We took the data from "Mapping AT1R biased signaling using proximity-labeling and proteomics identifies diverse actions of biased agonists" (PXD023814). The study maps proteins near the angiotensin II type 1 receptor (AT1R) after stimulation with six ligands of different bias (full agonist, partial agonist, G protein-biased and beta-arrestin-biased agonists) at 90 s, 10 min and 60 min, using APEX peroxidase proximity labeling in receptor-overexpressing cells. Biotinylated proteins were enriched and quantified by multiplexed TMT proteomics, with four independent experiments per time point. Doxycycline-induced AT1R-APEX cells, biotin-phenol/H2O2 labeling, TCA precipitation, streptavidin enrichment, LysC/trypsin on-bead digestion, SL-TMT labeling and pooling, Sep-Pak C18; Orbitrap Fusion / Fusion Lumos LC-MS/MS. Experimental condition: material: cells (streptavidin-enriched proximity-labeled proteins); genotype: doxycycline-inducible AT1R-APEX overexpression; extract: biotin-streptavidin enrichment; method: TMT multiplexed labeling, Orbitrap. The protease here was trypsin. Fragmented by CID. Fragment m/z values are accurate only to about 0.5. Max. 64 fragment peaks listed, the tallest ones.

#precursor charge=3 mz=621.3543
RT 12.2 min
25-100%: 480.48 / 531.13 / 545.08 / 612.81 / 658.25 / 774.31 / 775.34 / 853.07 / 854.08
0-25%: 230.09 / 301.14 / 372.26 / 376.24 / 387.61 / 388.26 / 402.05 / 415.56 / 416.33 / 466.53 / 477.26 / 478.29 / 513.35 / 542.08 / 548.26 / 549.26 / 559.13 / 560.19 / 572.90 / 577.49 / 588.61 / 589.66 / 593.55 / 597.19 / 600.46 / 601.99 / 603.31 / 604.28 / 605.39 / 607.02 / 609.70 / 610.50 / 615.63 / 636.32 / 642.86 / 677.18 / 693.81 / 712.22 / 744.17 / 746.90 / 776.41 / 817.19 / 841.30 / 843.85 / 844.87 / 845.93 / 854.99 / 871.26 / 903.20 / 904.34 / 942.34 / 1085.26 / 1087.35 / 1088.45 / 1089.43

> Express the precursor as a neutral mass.
Neutral mass: 1861.041 Da; formula: (m/z − 1.00728) × 3.

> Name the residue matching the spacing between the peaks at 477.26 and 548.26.
The spacing comes out at 71.00. That corresponds to alanine (A), residue mass 71.04.

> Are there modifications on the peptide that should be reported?
Affirmative: a TMT 6/10/11-plex tag on the N-terminus, a TMT 6/10/11-plex tag on K1 and a TMT 6/10/11-plex tag on K11.

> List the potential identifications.
[TMT6plex]-K[TMT6plex]GGEEEPEATK[TMT6plex]
Confidence: 0.99

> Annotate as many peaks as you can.
| m/z | ion |
|---|---|
| 545.08 | b6++ |
| 774.31 | y5 |
| 480.48 | b5++ |
| 658.25 | b8++ |
| 548.26 | y3 |
| 615.63 | prec-H2O+++ |
| 477.26 | y2 |
| 376.24 | y1 |
| 593.55 | b7++ |
| 415.56 | b4++ |
| 677.18 | y4 |
| 1088.45 | b6 |
| 609.70 | y9++ |
| 387.61 | y5++ |
| 478.29 | y2 isotope |